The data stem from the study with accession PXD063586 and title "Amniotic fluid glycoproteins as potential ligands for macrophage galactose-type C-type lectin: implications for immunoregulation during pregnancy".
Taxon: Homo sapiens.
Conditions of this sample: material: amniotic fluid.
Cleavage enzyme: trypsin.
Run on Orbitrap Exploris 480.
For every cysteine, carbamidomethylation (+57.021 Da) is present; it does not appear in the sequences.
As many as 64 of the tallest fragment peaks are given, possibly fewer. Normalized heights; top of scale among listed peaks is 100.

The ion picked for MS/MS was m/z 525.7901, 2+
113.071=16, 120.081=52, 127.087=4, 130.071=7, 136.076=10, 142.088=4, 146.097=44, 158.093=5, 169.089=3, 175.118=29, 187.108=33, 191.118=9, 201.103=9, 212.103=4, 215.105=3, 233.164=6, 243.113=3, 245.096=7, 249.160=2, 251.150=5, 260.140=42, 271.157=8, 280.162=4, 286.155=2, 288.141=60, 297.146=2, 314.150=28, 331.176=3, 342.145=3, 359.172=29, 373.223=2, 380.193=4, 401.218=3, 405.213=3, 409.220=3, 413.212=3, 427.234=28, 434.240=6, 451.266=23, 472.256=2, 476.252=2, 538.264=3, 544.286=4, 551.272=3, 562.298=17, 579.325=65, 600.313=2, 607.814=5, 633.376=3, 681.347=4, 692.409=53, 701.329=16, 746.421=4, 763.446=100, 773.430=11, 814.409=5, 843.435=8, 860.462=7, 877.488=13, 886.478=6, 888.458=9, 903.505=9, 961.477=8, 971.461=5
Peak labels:
ion	m/z
y1 +R	175.118
y3 +YL	451.266
y4 +Q	579.325
y5 +L	692.409
y6 +A	763.446
y7 +N	877.488
b3 +(+26.02)-FNA	359.172
b4 +L	472.256
b5 +Q	600.313
y1-17	158.093
y3-17	434.240
y4-17	562.298
y6-17	746.421
y7-17	860.462
b3-17	342.145
a1	146.097
a2	260.140
a3	331.176
internal LQY	405.213
internal ALQY	476.252
immonium F	120.081
immonium Y	136.076
Best match: (+26.02)-FNALQYLR
How sure: good
Not ruled out: none
Modified residues: an acetaldehyde adduct on the N-terminus | Error: -0.2 ppm | Matched intensity: 59% | Bonds covered: 6 of 7 | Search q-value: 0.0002 | Protein's organism: Homo sapiens